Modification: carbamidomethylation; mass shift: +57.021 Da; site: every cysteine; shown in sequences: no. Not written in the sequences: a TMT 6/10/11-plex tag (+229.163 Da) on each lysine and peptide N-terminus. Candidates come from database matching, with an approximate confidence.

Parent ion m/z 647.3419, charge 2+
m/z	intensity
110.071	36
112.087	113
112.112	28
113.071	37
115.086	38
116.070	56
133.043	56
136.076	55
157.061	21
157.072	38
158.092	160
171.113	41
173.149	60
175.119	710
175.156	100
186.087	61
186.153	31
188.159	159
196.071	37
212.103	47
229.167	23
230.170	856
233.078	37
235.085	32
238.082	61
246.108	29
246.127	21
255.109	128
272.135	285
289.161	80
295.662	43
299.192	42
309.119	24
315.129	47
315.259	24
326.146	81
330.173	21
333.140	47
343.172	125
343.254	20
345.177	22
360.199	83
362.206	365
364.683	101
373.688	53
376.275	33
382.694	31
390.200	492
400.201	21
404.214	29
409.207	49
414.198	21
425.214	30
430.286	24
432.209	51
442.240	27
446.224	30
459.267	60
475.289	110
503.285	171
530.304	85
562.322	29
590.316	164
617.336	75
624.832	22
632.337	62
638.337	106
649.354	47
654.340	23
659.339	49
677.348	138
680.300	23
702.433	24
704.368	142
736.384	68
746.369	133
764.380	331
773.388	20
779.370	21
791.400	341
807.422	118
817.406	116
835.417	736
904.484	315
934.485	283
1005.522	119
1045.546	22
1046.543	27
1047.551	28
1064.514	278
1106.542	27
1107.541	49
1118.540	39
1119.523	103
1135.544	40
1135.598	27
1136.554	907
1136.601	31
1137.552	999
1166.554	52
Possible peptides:
#1 CLSSSAVANR (99%)
PTMs: only the fixed ones | Molecular formula: C49[13C]4H93N16[15N]O18S | Precursor mass error: -1.3 ppm | Bond coverage: 9 of 9 | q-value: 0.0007 | Protein's organism: Homo sapiens | Order taken from the database: none
Ion assignments: 112.09 = R-NH3 immonium; 133.04 = C(cam) immonium; 158.09 = y1-NH3; 171.11 = internal-AV; 175.12 = y1; 186.09 = internal-AN; 230.17 = cleaved tag; 246.11 = internal-SSA; 272.14 = y2-NH3; 289.16 = y2; 333.14 = internal-SSSA; 343.17 = y3-NH3; 345.18 = internal-SSAV; 360.20 = y3; 362.21 = a1; 390.20 = b1; 442.24 = y4-NH3; 459.27 = y4; 475.29 = a2; 503.29 = b2; 530.30 = y5; 562.32 = a3; 590.32 = b3; 617.34 = y6; 638.34 = precursor-H2O 2+; 649.35 = a4; 659.34 = b4-H2O; 677.35 = b4; 704.37 = y7; 736.38 = a5; 746.37 = b5-H2O; 764.38 = b5; 773.39 = y8-H2O; 791.40 = y8; 807.42 = a6; 817.41 = b6-H2O; 835.42 = b6; 904.48 = y9; 934.49 = b7; 1005.52 = b8

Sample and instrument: Organism: Homo sapiens. Recorded for this sample: strain: SK-N-SH; material: cells; extract: streptavidin enrichment of probe-labelled proteins, tryptic peptides; fraction: fraction 3. The protease used was trypsin. Fragment spectra were generated by HCD and measured on Orbitrap Fusion.